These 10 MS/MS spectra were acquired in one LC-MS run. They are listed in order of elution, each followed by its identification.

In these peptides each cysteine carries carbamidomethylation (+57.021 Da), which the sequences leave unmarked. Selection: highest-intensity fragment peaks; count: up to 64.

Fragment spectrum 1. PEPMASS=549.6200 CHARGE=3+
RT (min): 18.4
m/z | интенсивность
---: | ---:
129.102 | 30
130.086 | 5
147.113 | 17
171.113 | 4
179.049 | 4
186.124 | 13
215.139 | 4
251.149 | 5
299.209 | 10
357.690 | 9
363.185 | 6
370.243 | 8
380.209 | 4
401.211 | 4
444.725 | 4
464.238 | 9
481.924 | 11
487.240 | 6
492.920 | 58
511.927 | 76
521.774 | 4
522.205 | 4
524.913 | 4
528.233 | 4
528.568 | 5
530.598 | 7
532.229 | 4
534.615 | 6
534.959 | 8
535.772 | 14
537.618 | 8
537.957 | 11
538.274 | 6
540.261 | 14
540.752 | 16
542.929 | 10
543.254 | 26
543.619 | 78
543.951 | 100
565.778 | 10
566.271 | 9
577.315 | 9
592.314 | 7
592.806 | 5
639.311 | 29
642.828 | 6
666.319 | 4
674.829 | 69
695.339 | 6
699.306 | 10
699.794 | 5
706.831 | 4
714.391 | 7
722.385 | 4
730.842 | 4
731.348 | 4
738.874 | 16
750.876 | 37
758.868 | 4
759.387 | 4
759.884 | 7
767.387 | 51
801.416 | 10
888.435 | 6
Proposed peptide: IGKAFNQSSHLTTDK [0.99]
Chemical formula: C71H115N21O24; Bonds covered: 12 of 14; Precursor neutral mass: 1645.838 Da
Fragment annotation: y1-H2O = 129.102; y1-NH3 = 130.086; y1 = 147.113; b2 = 171.113; GK internal = 186.124; LT internal = 215.139; HL internal = 251.149; b3 = 299.209; y6^2+ = 357.690; y3 = 363.185; b4 = 370.243; b7^2+ = 380.209; y7^2+ = 401.211; y8^2+ = 444.725; y4 = 464.238; y13^3+ = 492.920; y14^3+ = 511.927; b10^2+ = 535.772; precursor-H2O^3+ = 543.619; precursor-NH3^3+ = 543.951; y10^2+ = 565.778; y5 = 577.315; b11^2+ = 592.314; y11^2+ = 639.311; b12^2+ = 642.828; y12-NH3^2+ = 666.319; y12^2+ = 674.829; y6 = 714.391; y13^2+ = 738.874; b14^2+ = 750.876; y14-NH3^2+ = 758.868; y14^2+ = 767.387; y7 = 801.416; y8 = 888.435

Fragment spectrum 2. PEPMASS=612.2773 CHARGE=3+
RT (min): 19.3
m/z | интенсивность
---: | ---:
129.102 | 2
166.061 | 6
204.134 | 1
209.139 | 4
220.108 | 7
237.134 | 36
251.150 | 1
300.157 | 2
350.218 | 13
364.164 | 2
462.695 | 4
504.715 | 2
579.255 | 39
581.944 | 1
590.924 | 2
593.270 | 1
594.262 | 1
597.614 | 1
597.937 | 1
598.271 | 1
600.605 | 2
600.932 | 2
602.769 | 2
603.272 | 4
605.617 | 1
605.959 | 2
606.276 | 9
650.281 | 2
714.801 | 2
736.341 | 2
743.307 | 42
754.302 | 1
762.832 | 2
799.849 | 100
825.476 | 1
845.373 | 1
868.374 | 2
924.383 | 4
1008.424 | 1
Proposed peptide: VHIGERPYECTECGK [0.99]
Chemical formula: C76H119N23O26S2; Bonds covered: 8 of 14; Precursor neutral mass: 1833.810 Da
Fragment annotation: y1-H2O = 129.102; y2 = 204.134; a2 = 209.139; b2 = 237.134; HI internal = 251.150; IGE internal = 300.157; b3 = 350.218; y3 = 364.164; y14^3+ = 579.255; y5 = 594.262; precursor-H2O^3+ = 606.276; y10^2+ = 650.281; y11^2+ = 714.801; b12^2+ = 736.341; y12^2+ = 743.307; y13^2+ = 799.849; y14^2+ = 868.374

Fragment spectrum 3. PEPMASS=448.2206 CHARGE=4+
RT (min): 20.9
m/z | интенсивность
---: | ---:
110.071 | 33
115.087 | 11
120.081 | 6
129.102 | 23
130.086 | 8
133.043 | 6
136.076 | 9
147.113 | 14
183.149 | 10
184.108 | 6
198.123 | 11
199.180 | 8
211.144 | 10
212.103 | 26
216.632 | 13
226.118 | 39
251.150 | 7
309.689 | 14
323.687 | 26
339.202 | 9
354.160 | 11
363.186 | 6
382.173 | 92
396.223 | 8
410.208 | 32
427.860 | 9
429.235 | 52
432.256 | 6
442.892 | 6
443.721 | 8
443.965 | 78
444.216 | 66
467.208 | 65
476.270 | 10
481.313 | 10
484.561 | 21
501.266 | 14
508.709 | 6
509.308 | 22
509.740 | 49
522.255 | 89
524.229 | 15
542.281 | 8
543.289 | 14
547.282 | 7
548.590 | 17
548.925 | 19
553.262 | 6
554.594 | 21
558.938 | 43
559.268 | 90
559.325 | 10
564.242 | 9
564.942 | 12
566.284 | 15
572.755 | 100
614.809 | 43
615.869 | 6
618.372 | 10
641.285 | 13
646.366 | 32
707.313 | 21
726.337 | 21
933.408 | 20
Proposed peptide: PQLGLHPNPECDREK [0.99]
Chemical formula: C75H120N24O25S; Bonds covered: 12 of 14; Precursor neutral mass: 1788.853 Da
Fragment annotation: H immonium = 110.071; y1-H2O = 129.102; y1-NH3 = 130.086; C(cam) immonium = 133.043; y1 = 147.113; PN-CO internal = 184.108; a2 = 198.123; PN internal = 212.103; y3^2+ = 216.632; b2 = 226.118; LH internal = 251.150; b6^2+ = 323.687; b3 = 339.202; y5^2+ = 354.160; y9^3+ = 382.173; b4 = 396.223; y10^3+ = 427.860; b8^2+ = 429.235; y3 = 432.256; precursor-H2O^4+ = 443.721; precursor-NH3^4+ = 443.965; precursor-NH3^4+ isotope = 444.216; y7^2+ = 467.208; a5 = 481.313; y12^3+ = 484.561; b5 = 509.308; y13^3+ = 522.255; y8^2+ = 524.229; b10^2+ = 542.281; y4 = 547.282; b14^3+ = 548.590; b14^3+ isotope = 548.925; y9-NH3^2+ = 564.242; y14^3+ = 564.942; y9^2+ = 572.755; a6 = 618.372; y10^2+ = 641.285; b6 = 646.366; y5 = 707.313; y12^2+ = 726.337; y7 = 933.408

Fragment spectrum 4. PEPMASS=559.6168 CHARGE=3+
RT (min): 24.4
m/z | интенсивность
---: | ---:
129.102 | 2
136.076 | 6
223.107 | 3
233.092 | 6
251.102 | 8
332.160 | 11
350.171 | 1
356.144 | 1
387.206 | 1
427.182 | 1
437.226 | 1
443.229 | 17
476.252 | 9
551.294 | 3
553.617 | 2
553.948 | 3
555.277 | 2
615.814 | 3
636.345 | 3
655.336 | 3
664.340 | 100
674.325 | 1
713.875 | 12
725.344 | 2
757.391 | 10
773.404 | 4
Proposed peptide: YSVPEEAKHGTFVGR [0.99]
Chemical formula: C75H113N21O23; Bonds covered: 7 of 14; Precursor neutral mass: 1675.829 Da
Fragment annotation: Y immonium = 136.076; a2 = 223.107; b2-H2O = 233.092; b2 = 251.102; b3-H2O = 332.160; b3 = 350.171; PEE internal = 356.144; y7^2+ = 387.206; PEEA internal = 427.182; y12^3+ = 443.229; y13^3+ = 476.252; y10^2+ = 551.294; precursor-H2O^3+ = 553.617; precursor-H2O^3+ isotope = 553.948; PEEAK internal = 555.277; y11^2+ = 615.814; y6 = 636.345; y12-H2O^2+ = 655.336; y12^2+ = 664.340; y13^2+ = 713.875; y14^2+ = 757.391; y7 = 773.404

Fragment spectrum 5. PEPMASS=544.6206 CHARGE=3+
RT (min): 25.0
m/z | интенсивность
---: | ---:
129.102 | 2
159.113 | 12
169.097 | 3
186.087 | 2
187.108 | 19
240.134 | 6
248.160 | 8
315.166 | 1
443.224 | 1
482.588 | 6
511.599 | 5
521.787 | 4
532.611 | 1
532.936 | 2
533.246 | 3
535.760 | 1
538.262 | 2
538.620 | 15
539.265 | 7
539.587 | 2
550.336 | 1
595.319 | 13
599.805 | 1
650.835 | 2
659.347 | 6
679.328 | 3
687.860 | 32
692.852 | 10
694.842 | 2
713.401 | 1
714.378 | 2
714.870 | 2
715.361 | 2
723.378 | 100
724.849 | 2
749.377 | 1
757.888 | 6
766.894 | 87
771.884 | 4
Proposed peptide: VSAGQFSSLHVRDTK [0.99]
Chemical formula: C70H114N22O23; Bonds covered: 7 of 14; Precursor neutral mass: 1630.840 Da
Fragment annotation: y1-H2O = 129.102; a2 = 159.113; b2-H2O = 169.097; GQ internal = 186.087; b2 = 187.108; b3-H2O = 240.134; y2 = 248.160; b4 = 315.166; b5 = 443.224; y13^3+ = 482.588; y14^3+ = 511.599; y9^2+ = 521.787; precursor-H2O^3+ = 538.620; y10^2+ = 595.319; y11-NH3^2+ = 650.835; y11^2+ = 659.347; y12^2+ = 687.860; b13^2+ = 692.852; y13-H2O^2+ = 714.378; y13-NH3^2+ = 714.870; y13^2+ = 723.378; y14-H2O^2+ = 757.888; y14^2+ = 766.894

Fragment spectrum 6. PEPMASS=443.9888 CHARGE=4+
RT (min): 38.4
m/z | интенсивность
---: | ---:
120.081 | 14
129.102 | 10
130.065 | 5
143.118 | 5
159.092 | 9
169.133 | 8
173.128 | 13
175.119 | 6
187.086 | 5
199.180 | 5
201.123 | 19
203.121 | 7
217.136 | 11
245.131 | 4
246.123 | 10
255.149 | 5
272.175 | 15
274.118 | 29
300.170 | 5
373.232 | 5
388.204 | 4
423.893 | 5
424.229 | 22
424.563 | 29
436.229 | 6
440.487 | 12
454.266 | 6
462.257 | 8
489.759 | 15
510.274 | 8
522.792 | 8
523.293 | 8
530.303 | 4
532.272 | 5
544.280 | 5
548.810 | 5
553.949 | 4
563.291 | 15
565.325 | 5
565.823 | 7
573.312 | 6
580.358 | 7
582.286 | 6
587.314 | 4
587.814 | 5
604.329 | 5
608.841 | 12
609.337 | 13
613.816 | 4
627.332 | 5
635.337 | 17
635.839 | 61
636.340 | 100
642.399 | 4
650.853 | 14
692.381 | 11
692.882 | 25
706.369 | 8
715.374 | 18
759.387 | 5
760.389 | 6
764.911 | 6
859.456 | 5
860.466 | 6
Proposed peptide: IMVEGFHVDDKTIIR [0.90]
Chemical formula: C79H129N21O23S; Bonds covered: 7 of 14; Precursor neutral mass: 1771.926 Da
Fragment annotation: F immonium = 120.081; y1 = 175.119; a2 = 217.136; b2 = 245.131; y6^2+ = 373.232; y13^3+ = 510.274; y9^2+ = 548.810; y14^3+ = 553.949; y11^2+ = 650.853; y12-H2O^2+ = 706.369; y12^2+ = 715.374; y13^2+ = 764.911

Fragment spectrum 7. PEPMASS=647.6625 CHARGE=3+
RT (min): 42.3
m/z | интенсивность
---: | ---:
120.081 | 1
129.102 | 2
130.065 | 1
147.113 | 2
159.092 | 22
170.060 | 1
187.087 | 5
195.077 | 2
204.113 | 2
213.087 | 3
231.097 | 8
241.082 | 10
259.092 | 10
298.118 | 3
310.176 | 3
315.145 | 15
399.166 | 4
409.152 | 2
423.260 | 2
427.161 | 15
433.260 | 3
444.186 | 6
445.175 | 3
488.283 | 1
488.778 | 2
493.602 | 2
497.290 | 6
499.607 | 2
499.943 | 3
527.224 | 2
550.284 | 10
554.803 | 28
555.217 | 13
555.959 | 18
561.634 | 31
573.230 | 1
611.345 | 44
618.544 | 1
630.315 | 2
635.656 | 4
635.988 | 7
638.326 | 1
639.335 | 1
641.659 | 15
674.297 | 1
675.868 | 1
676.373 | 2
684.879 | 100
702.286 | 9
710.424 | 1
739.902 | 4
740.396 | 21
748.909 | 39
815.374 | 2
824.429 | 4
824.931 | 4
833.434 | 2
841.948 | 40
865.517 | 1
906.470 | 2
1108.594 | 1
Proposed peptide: EEWQFLDQSQKVLYK [0.99]
Chemical formula: C90H133N21O27; Bonds covered: 11 of 14; Precursor neutral mass: 1939.966 Da
Fragment annotation: F immonium = 120.081; y1-H2O = 129.102; y1 = 147.113; W immonium = 159.092; a2 = 231.097; b2-H2O = 241.082; b2 = 259.092; y2 = 310.176; WQ internal = 315.145; y3 = 423.260; b3-H2O = 427.161; y7^2+ = 433.260; EWQ internal = 444.186; b3 = 445.175; y8-H2O^2+ = 488.283; y8-NH3^2+ = 488.778; y8^2+ = 497.290; y12^3+ = 499.607; y12^3+ isotope = 499.943; y9^2+ = 554.803; b4-H2O = 555.217; y13^3+ = 561.634; b4 = 573.230; y10^2+ = 611.345; precursor-H2O^3+ = 641.659; y11-H2O^2+ = 675.868; y11-NH3^2+ = 676.373; y11^2+ = 684.879; b5-H2O = 702.286; y12-H2O^2+ = 739.902; y12-NH3^2+ = 740.396; y12^2+ = 748.909; b6-H2O = 815.374; y13-NH3^2+ = 833.434; y13^2+ = 841.948; y7 = 865.517; y14^2+ = 906.470; y9 = 1108.594

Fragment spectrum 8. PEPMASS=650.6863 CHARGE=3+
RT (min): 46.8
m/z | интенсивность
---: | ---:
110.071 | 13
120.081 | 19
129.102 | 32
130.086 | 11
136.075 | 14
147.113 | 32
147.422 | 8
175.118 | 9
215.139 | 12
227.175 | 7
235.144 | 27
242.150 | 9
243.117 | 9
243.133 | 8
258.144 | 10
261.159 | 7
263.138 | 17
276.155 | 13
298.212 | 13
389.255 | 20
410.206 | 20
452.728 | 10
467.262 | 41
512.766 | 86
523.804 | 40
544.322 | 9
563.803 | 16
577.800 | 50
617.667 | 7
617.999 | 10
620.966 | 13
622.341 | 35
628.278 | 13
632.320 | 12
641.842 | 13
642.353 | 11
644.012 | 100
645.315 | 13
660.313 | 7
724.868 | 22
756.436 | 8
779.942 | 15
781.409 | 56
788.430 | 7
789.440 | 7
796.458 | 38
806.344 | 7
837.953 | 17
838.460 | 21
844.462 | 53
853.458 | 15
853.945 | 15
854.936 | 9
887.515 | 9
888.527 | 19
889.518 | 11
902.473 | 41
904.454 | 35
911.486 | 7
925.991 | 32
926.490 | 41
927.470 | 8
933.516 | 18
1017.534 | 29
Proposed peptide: VYELRNEIHFFLIEK [0.99]
Chemical formula: C93H140N22O24; Bonds covered: 10 of 14; Precursor neutral mass: 1949.037 Da
Fragment annotation: H immonium = 110.071; F immonium = 120.081; y1-H2O = 129.102; y1-NH3 = 130.086; Y immonium = 136.075; y1 = 147.113; EL-CO internal = 215.139; LI internal = 227.175; a2 = 235.144; EL internal = 243.133; y2-H2O = 258.144; FL internal = 261.159; b2 = 263.138; y2 = 276.155; b7^2+ = 452.728; y7^2+ = 467.262; y8^2+ = 523.804; b9^2+ = 577.800; y14^3+ = 617.667; y14^3+ isotope = 617.999; b11^2+ = 724.868; y12^2+ = 779.942; b12^2+ = 781.409; y6 = 796.458; b13^2+ = 837.953; b13^2+ isotope = 838.460; y13^2+ = 844.462; b14^2+ = 902.473; b7 = 904.454; y14^2+ = 925.991; y14^2+ isotope = 926.490; y7 = 933.516; b8 = 1017.534

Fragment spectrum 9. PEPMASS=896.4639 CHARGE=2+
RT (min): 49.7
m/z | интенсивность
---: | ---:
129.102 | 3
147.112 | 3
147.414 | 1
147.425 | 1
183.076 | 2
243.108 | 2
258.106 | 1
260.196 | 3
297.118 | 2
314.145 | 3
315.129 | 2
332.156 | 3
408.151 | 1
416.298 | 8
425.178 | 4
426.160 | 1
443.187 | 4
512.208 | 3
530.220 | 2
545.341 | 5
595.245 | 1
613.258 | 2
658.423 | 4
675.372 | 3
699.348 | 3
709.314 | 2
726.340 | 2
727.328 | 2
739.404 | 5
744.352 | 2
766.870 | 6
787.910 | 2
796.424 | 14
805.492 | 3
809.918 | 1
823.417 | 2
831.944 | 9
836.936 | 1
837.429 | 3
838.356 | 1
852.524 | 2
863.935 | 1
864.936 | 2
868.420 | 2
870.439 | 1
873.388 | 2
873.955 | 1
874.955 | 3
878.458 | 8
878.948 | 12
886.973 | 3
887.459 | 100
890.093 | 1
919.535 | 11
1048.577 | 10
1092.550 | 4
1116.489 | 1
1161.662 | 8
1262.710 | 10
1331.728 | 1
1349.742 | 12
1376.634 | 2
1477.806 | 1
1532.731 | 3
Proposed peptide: EANQSTLENFLERLK [0.99]
Chemical formula: C77H126N22O27; Bonds covered: 14 of 14; Precursor neutral mass: 1790.913 Da
Fragment annotation: y1-H2O = 129.102; y1 = 147.112; b2-H2O = 183.076; NQ internal = 243.108; y2 = 260.196; b3-H2O = 297.118; ANQ internal = 314.145; b3 = 315.129; y3 = 416.298; b4-H2O = 425.178; b4-NH3 = 426.160; b4 = 443.187; b5-H2O = 512.208; b5 = 530.220; y4 = 545.341; b6-H2O = 613.258; y5 = 658.423; y11^2+ = 675.372; b7-H2O = 726.340; b7-NH3 = 727.328; y12^2+ = 739.404; b7 = 744.352; b13^2+ = 766.870; y13-NH3^2+ = 787.910; y13^2+ = 796.424; y6 = 805.492; b14^2+ = 823.417; y14^2+ = 831.944; b8 = 873.388; precursor-H2O^2+ = 887.459; y7 = 919.535; y8 = 1048.577; b10-H2O = 1116.489; y9 = 1161.662; y10 = 1262.710; y11-H2O = 1331.728; y11 = 1349.742; b12 = 1376.634; y12 = 1477.806; b13 = 1532.731

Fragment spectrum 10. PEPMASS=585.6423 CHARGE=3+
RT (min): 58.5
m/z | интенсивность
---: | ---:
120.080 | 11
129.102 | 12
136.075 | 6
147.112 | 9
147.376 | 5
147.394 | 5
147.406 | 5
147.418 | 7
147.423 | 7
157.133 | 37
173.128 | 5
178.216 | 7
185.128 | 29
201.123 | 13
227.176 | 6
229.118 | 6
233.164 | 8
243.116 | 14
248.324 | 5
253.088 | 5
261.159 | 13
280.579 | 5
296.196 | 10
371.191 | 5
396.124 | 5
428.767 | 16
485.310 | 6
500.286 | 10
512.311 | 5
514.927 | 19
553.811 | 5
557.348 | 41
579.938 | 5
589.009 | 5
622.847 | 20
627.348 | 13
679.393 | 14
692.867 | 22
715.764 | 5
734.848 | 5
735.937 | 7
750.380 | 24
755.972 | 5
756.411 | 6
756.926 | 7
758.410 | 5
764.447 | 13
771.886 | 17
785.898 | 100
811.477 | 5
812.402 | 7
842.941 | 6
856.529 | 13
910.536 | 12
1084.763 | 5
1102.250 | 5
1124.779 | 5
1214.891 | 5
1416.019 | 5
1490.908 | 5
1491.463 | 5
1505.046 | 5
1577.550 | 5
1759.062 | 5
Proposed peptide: ALADMFDFLSKELVR [0.90]
Chemical formula: C80H127N19O23S; Bonds covered: 5 of 14; Precursor neutral mass: 1753.905 Da
Fragment annotation: F immonium = 120.080; a2 = 157.133; b2 = 185.128; b4 = 371.191; y9^2+ = 553.811; y10^2+ = 627.348; y11^2+ = 692.867; y12^2+ = 750.380; y13^2+ = 785.898

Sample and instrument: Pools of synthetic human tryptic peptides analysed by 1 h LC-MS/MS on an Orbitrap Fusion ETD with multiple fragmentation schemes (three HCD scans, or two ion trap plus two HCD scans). Fragmentation | HCD. The sample consists of synthetic peptides.